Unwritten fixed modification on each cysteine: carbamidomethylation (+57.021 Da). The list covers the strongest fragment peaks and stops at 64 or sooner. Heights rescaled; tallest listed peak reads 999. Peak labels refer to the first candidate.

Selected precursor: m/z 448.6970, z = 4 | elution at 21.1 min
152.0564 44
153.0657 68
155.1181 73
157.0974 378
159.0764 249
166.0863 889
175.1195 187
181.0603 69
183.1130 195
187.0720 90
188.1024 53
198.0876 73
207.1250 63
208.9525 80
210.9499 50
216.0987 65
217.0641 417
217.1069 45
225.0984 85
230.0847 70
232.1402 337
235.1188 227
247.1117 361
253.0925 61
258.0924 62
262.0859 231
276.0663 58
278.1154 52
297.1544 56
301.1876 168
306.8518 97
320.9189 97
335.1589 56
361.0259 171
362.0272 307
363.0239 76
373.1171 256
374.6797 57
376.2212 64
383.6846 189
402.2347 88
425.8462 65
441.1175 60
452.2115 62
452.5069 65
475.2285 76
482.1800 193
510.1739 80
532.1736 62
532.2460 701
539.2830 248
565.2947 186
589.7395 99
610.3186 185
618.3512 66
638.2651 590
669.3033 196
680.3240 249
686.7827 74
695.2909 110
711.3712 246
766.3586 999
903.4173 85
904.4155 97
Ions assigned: 175.1195 (y1) | 232.1402 (y2) | 475.2285 (y5) | 532.2460 (y6) | 669.3033 (y7) | 335.1589 (y7 2+) | 766.3586 (y8) | 383.6846 (y8 2+) | 903.4173 (y9) | 452.2115 (y9 2+) | 589.7395 (y11 2+) | 638.2651 (y12 2+) | 425.8462 (y12 3+) | 695.2909 (y13 2+) | 157.0974 (b2) | 374.6797 (y8-H2O 2+) | 686.7827 (y13-NH3 2+) | 373.1171 (PCD internal) | 510.1739 (PCDH internal) | 904.4155 (y9 13C)
Best match: GVVM[+15.9949]NPCDHPHGGGEGR (0.99)
Explained intensity: 42% | Backbone bonds with an ion: 11 of 16

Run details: Protease: trypsin. Acquired on Q Exactive.